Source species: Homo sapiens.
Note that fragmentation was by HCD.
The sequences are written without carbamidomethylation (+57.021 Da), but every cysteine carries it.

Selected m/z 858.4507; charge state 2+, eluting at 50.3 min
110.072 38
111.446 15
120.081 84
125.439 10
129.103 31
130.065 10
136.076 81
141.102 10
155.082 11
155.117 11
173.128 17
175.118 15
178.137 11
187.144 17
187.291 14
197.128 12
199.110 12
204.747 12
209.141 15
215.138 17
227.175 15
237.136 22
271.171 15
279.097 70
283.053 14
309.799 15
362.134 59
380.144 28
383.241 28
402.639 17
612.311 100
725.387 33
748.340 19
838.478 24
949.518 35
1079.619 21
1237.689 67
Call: YDTVGTIQLINDHVK
Probability correct: 99%
Modified residues: none
Formula: C76H122N20O25
Error: -1.3 ppm
Matched intensity: 70%
Bond coverage: 8 of 14
Neutral mass: 1714.887 Da
Order not shown by the fragments: Y1-D2, G5-T6, I7-Q8, N11-D12, H13-K15
Peak annotations:
110.072 38 H immonium
111.446 15 unknown
120.081 84 unknown
125.439 10 unknown
129.103 31 y(1)-H2O
130.065 10 unknown
136.076 81 Y immonium
141.102 10 unknown
155.082 11 unknown
155.117 11 unknown
173.128 17 unknown
175.118 15 unknown
178.137 11 unknown
187.144 17 int. TI-CO
187.291 14 unknown
197.128 12 int. TI-H2O
199.110 12 unknown
204.747 12 unknown
209.141 15 int. HV-CO
215.138 17 int. TI
227.175 15 int. LI
237.136 22 int. HV
271.171 15 unknown
279.097 70 b(2)
283.053 14 unknown
309.799 15 unknown
362.134 59 b(3)-H2O
380.144 28 b(3)
383.241 28 y(3)
402.639 17 unknown
612.311 100 y(5)
725.387 33 y(6)
748.340 19 unknown
838.478 24 y(7)
949.518 35 y(8)-NH3
1079.619 21 y(9)
1237.689 67 y(11)